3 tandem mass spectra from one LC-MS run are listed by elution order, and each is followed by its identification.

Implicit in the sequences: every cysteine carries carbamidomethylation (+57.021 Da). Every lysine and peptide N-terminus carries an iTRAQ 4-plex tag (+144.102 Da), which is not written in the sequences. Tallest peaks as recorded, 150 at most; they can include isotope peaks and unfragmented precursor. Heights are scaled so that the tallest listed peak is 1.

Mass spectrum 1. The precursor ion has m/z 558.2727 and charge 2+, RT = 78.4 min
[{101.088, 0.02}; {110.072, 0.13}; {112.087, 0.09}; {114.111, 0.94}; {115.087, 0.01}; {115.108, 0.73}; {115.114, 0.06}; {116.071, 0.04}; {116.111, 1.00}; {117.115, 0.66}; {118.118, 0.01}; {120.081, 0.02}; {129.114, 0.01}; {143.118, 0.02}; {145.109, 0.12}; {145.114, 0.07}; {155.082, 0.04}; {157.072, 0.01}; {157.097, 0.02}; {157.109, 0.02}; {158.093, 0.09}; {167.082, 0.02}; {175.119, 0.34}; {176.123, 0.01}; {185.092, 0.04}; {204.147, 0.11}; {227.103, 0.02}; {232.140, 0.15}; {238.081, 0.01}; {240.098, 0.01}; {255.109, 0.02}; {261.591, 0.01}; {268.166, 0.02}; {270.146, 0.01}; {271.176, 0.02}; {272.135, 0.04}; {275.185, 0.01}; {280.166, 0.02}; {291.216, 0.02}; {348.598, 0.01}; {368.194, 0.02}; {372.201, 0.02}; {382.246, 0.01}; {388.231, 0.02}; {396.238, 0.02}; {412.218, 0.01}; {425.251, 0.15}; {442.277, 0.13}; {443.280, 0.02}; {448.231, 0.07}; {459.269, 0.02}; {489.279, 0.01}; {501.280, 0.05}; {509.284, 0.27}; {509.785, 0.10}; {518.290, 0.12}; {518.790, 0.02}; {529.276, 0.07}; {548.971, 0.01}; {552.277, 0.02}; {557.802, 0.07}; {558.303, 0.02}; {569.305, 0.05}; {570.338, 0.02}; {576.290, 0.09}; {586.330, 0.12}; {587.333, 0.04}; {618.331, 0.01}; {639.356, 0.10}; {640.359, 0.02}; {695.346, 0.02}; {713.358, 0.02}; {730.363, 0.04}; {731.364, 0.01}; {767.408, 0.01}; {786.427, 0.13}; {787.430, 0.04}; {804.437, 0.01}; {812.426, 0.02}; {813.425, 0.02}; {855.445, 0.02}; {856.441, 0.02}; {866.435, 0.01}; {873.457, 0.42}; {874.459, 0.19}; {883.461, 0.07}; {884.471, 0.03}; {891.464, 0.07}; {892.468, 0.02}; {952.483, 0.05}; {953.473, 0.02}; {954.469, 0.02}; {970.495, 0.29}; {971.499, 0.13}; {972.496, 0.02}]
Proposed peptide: SFS[Phospho]QPGLR
Conf.: 0.99
Modified residues: phosphorylation on S3
Order taken from the database: F2-S3, P5-L7
Peak identities: immonium R-NH3 at 112.087; reporter at 114.111; reporter at 115.108; reporter at 115.114; reporter at 116.111; reporter at 117.115; reporter 13C at 118.118; immonium F at 120.081; immonium R at 129.114; cleaved tag at 145.109; int(PG) at 155.082; y1-H2O at 157.109; y1-NH3 at 158.093; y1 at 175.119; y1 13C at 176.123; a1 at 204.147; b1 at 232.140; int(PGL) at 268.166; y2-NH3 at 271.176; y4-NH3 at 425.251; y4 at 442.277; y4 13C at 443.280; b3-H3PO4 at 448.231; precursor-H3PO4^2+ at 509.284; precursor-H3PO4^2+ 13C at 509.785; y5 at 570.338; b4-H3PO4 at 576.290; y6-H3PO4 at 639.356; y6-H3PO4 13C at 640.359; b6-H3PO4 at 730.363; b6-H3PO4 13C at 731.364; y7-H3PO4 at 786.427; y7-H3PO4 13C at 787.430

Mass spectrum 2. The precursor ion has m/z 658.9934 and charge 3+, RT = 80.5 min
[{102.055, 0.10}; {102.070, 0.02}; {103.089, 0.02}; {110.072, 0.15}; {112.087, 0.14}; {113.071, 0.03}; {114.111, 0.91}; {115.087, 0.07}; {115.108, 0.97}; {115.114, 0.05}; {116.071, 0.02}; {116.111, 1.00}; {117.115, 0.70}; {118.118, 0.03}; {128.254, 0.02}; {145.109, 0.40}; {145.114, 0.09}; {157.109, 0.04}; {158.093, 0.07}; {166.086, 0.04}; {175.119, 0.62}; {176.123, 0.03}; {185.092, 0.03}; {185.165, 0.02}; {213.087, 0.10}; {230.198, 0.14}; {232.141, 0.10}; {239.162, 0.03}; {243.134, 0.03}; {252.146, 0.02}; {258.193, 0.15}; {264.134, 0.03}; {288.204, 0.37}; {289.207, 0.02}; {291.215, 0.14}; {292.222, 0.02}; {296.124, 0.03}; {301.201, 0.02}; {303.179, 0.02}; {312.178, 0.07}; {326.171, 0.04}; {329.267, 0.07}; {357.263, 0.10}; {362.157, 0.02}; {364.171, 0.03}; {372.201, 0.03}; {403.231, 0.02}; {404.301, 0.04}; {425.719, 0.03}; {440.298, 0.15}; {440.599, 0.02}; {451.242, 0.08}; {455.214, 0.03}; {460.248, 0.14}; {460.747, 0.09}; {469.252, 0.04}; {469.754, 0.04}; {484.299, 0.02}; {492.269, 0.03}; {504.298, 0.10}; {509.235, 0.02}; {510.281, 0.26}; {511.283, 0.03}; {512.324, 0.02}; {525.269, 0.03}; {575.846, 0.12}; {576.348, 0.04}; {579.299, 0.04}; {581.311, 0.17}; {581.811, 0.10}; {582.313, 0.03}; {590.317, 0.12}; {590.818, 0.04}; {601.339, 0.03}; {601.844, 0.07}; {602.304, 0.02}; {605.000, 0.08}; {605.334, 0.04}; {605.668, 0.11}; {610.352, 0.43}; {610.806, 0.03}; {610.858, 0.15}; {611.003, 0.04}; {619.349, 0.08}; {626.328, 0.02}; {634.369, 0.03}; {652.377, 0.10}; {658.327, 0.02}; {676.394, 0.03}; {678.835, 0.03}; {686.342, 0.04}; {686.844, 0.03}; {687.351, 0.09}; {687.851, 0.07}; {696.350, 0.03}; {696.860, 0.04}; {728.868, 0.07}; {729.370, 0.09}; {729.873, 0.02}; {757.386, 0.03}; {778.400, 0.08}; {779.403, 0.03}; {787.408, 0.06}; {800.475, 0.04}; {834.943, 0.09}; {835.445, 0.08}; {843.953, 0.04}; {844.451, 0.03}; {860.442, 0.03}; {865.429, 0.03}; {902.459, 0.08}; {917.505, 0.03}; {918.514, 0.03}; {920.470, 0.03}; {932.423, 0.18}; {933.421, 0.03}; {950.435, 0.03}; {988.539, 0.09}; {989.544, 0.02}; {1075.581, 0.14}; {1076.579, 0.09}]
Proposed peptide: IVM[Oxidation]PDLEPSRS[Phospho]PTHR
Conf.: 0.98
Modified residues: oxidation on M3 and phosphorylation on S11
Order taken from the database: P4-E7, P8-S11, P12-T13
Peak identities: immonium E at 102.055; immonium H at 110.072; immonium R-NH3 at 112.087; reporter at 114.111; reporter at 115.108; reporter at 115.114; reporter at 116.111; reporter at 117.115; reporter 13C at 118.118; cleaved tag at 145.109; y1-H2O at 157.109; y1-NH3 at 158.093; y1 at 175.119; y1 13C at 176.123; a1 at 230.198; b1 at 258.193; y2 at 312.178; int(PDL) at 326.171; a2 at 329.267; b2 at 357.263; b3-CH4SO at 440.298; int(PDLE) at 455.214; y8-H3PO4^2+ at 460.248; y8-H3PO4^2+ 13C at 460.747; y4-H2O at 492.269; b3 at 504.298; y8^2+ at 509.235; y4 at 510.281; y4 13C at 511.283; y5-H3PO4 at 579.299; y10-H3PO4^2+ at 581.311; y10-H3PO4^2+ 13C at 581.811; y10-H3PO4^2+ 13C2 at 582.313; precursor-H3PO4^3+ at 626.328; b5-CH4SO at 652.377; y12-H3PO4^2+ at 687.351; y12-H3PO4^2+ 13C at 687.851

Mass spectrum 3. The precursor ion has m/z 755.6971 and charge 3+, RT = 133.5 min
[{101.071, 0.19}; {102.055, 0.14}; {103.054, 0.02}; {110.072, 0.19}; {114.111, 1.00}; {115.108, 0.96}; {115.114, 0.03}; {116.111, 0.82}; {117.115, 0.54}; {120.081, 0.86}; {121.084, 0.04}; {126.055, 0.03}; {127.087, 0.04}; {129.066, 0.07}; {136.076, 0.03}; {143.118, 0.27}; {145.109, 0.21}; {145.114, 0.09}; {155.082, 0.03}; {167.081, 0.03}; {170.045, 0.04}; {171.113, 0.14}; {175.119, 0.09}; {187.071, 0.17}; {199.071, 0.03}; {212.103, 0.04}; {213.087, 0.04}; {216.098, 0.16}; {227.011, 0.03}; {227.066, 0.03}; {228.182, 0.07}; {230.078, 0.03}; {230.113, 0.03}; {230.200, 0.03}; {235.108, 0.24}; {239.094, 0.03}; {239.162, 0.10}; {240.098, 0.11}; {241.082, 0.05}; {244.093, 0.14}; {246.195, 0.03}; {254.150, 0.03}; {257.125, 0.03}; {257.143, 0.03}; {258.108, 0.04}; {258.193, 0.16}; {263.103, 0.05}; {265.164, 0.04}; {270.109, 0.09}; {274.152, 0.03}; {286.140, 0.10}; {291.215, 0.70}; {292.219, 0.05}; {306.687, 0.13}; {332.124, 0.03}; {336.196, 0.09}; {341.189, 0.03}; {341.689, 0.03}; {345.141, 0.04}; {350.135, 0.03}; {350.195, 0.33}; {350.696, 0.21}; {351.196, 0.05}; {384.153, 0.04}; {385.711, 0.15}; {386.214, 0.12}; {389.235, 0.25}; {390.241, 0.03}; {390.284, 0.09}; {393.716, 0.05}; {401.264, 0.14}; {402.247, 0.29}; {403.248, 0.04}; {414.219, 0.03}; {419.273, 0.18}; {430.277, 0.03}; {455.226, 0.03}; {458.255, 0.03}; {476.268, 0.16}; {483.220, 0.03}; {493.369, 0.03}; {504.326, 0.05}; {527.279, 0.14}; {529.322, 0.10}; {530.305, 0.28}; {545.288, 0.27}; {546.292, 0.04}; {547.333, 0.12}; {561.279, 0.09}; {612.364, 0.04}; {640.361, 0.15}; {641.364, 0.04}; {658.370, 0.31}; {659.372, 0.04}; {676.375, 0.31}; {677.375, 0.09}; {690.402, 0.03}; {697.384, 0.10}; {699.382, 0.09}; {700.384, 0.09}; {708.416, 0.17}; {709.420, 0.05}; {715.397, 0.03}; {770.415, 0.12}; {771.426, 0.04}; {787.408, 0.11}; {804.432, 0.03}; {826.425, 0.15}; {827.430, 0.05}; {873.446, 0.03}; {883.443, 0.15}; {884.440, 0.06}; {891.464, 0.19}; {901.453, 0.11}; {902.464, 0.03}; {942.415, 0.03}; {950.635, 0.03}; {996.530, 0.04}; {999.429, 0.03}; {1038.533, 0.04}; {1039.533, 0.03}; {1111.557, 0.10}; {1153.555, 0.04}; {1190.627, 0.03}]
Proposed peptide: IMSS[Phospho]IGEGIDFSQEQQK
Conf.: 0.95
Modified residues: phosphorylation on S4
Order taken from the database: S4-E7
Peak identities: immonium Q at 101.071; immonium E at 102.055; reporter at 114.111; reporter at 115.108; reporter at 115.114; reporter at 116.111; reporter at 117.115; immonium F at 120.081; immonium F 13C at 121.084; int(IG-CO) at 143.118; cleaved tag at 145.109; int(IG) at 171.113; int(GE) at 187.071; int(SQ) at 216.098; int(QE-CO) at 230.113; a1 at 230.200; int(FS) at 235.108; int(QE-H2O) at 240.098; int(GEG) at 244.093; int(QQ) at 257.125; int(QE) at 258.108; b1 at 258.193; int(DF) at 263.103; int(GID) at 286.140; y1 at 291.215; y1 13C at 292.219; int(DFS-H2O) at 332.124; int(SQE) at 345.141; int(DFS) at 350.135; b2 at 389.235; b2 13C at 390.241; y5-H2O^2+ at 393.716; y2-H2O at 401.264; y2-NH3 at 402.247; y2-NH3 13C at 403.248; y2 at 419.273; b3-H2O at 458.255; b3 at 476.268; y3-H2O at 529.322; y3-NH3 at 530.305; b4-H3PO4 at 545.288; b4-H3PO4 13C at 546.292; y3 at 547.333; b5-H3PO4 at 658.370; b5-H3PO4 13C at 659.372; y4 at 676.375; y4 13C at 677.375; b6-H3PO4 at 715.397; y5-NH3 at 787.408; y5 at 804.432; y6-H2O at 873.446; y6 at 891.464; b8-H3PO4 at 901.453; b8-H3PO4 13C at 902.464; b7 at 942.415; b8 at 999.429; y7 at 1038.533; y7 13C at 1039.533; y8 at 1153.555

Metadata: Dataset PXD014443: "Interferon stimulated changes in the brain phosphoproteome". Sampled organism(s): Mus musculus. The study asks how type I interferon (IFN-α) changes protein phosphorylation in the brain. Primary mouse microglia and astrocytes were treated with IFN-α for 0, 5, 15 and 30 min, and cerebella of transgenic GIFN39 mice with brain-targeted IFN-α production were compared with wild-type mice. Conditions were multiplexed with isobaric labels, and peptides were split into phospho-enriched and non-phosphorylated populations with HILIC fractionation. Sample details: material: primary astrocytes; extract: singly phosphorylated peptides; fraction: 2. The digestion used trypsin. Mass spectrometer: Q Exactive.